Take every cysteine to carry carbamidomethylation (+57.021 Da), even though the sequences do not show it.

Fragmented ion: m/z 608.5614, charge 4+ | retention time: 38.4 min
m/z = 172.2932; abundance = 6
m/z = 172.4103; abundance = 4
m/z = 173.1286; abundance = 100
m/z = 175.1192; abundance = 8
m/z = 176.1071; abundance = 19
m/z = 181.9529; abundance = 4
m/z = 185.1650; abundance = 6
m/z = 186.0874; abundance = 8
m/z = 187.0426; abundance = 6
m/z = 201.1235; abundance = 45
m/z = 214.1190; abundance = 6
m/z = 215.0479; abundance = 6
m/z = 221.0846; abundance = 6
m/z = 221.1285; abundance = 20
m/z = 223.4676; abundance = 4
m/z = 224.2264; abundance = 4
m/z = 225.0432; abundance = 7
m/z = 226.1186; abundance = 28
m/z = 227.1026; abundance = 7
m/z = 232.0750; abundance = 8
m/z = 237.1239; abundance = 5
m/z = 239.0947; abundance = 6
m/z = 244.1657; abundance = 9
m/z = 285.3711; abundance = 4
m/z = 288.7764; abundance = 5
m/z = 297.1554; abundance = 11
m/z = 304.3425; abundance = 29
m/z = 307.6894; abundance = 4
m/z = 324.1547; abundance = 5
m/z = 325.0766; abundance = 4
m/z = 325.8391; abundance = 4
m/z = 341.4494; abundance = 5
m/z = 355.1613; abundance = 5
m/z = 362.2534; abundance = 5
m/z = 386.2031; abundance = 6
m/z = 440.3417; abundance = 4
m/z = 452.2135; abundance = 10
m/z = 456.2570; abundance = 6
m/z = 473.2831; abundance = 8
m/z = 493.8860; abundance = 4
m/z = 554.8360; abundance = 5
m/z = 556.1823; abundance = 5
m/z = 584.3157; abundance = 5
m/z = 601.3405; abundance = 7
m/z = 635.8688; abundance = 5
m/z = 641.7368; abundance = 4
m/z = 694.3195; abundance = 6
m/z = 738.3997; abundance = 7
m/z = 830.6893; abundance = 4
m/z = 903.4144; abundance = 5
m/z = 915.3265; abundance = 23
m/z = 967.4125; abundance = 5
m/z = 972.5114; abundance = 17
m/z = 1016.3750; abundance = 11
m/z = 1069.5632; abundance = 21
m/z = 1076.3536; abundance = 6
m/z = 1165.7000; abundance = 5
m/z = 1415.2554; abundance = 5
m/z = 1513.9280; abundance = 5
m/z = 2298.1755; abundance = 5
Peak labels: 175.1192: y1 +R, 473.2831: y5, 601.3405: y6 +Q, 738.3997: y7 +H, 972.5114: y9 +PH, 1069.5632: y10 +P, 201.1235: b2 +SI, 386.2031: b4 +AN, 456.2570: y5-NH3, 584.3157: y6-NH3, 173.1286: a2, 244.1657: a3, 186.0874: internal-AN, 226.1186: internal-QP, 227.1026: internal-PE, 297.1554: internal-PQA, 324.1547: internal-PPE, 355.1613: internal-PEQ, 452.2135: internal-QPPE
Sequence: SIANQPPEQTPQAPPHHQALGGR
Chance of being right: 0.90
Modified residues: none; Mass error: +0.5 ppm; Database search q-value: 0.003

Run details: The protease used was trypsin. What were the spectra measured on? Q Exactive.